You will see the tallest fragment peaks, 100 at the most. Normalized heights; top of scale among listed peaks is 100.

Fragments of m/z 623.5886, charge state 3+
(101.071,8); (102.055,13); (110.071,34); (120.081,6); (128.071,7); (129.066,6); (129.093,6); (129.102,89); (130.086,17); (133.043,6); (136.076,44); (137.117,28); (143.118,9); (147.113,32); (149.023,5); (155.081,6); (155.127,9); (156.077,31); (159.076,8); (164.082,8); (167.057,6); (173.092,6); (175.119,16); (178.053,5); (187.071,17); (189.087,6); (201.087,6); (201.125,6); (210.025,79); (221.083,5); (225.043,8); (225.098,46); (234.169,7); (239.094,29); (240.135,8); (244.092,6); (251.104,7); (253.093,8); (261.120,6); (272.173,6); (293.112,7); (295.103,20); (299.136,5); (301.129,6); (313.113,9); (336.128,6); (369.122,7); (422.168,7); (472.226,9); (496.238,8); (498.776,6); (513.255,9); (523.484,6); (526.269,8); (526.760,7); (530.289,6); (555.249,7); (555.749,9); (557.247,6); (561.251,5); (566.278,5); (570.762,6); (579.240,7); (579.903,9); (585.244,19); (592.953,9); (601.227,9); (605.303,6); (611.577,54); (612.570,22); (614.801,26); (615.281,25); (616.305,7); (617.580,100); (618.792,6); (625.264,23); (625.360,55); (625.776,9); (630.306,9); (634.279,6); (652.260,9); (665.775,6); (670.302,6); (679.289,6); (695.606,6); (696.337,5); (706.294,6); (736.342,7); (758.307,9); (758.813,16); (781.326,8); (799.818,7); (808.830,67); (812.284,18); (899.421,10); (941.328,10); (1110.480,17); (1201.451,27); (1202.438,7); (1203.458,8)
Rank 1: N(deam)HTGEKPYEC(cam)TEC(cam)DK
Confidence: 0.99
PTMs: deamidation on N1, carbamidomethylation on C10 and carbamidomethylation on C13; Elemental formula: C75H113N21O31S2; Matched intensity: 40%; Bonds covered: 9 of 14; Protein: Zinc finger protein 613 (ZNF613, Q6PF04); Position in protein: 253-267; Protein's organism: Homo sapiens; Residues the ladder does not order: G4-K6, P7-Y8, T11-E12, C13-D14
Marked peaks:
102.055,imm. E
110.071,imm. H
129.102,y1-H2O
130.086,y1-NH3
133.043,imm. C(cam)
136.076,imm. Y
147.113,y1
225.098,a2
253.093,b2
336.128,b3-H2O
422.168,y3
585.244,y14^3
601.227,y9^2
617.580,p-H2O^3
652.260,y5
758.307,y12^2
758.813,y12^2 13C
799.818,y13-H2O^2
808.830,y13^2
812.284,y6
941.328,y7
1201.451,y9

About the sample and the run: The sample was prepared from Homo sapiens. Conditions of this sample: material: prostate tissue, FFPE radical prostatectomy; extract: whole cell protein extract, FASP digest; method: super-SILAC spike-in, SAX fractionation, Q Exactive. For digestion, trypsin was used. Precursor fragmentation: HCD.